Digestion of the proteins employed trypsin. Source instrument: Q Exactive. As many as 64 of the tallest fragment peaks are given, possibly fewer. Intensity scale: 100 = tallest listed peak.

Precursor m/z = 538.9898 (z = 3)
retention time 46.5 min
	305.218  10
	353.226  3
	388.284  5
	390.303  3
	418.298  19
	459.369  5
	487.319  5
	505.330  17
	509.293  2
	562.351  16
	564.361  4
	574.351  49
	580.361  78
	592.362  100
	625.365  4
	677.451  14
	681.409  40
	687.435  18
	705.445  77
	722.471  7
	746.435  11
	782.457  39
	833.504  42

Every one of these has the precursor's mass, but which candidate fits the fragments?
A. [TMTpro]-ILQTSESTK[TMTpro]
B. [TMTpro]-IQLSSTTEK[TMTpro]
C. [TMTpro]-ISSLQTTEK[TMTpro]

C, sequence [TMTpro]-ISSLQTTEK[TMTpro]. How many b and y ions match? 1 for A, 5 for B and 8 for C.

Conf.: high, 99%
Annotation: 390.30 (a1) | 418.30 (b1) | 487.32 (b2-H2O) | 505.33 (b2) | 562.35 (y2-H2O) | 564.36 (a3) | 574.35 (b3-H2O) | 580.36 (y2) | 592.36 (b3) | 677.45 (a4) | 681.41 (y3) | 687.44 (b4-H2O) | 705.45 (b4) | 782.46 (y4) | 833.50 (b5)